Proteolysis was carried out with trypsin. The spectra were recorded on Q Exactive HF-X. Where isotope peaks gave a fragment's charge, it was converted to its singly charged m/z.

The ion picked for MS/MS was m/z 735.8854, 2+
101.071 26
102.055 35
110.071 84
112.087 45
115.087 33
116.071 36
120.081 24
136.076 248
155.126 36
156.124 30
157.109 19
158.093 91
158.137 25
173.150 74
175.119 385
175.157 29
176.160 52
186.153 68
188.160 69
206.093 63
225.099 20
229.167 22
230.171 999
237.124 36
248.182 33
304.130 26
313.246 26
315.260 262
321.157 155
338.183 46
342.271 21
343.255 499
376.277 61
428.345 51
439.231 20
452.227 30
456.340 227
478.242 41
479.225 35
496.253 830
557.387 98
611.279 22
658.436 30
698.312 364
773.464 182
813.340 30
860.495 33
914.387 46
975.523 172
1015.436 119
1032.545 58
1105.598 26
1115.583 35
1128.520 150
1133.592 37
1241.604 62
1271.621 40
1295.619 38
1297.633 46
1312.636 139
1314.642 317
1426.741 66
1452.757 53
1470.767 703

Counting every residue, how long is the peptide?
Its length is 11 residues.

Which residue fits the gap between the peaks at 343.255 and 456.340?
A gap of 113.085 fits leucine or isoleucine (L/I), residue mass 113.084.

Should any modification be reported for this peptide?
Yes. To be listed: a TMT 6/10/11-plex tag on the N-terminus.

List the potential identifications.
#1 (tmt)-LITTDSDGTYR	99%

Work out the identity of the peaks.
- immonium R-NH3, 112.087
- immonium Y, 136.076
- y1-H2O, 157.109
- y1-NH3, 158.093
- y1, 175.119
- tag ion, 230.171
- a1, 315.260
- y2-NH3, 321.157
- y2, 338.183
- b1, 343.255
- a2, 428.345
- y3, 439.231
- b2, 456.340
- y4-H2O, 478.242
- y4-NH3, 479.225
- y4, 496.253
- b3, 557.387
- y5, 611.279
- b4, 658.436
- y6, 698.312
- b5, 773.464
- y7, 813.340
- b6, 860.495
- y8, 914.387
- b7, 975.523
- y9, 1015.436
- b8, 1032.545
- a9, 1105.598
- b9-H2O, 1115.583
- y10, 1128.520
- b9, 1133.592
- precursor, 1470.767

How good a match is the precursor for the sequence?
The mass error is -0.2 ppm, as the calculated m/z is 735.8855.

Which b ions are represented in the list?
b1, b2, b3, b4, b5, b6, b7, b8 and b9.

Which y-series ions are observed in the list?
y1, y2, y3, y4, y5, y6, y7, y8, y9 and y10.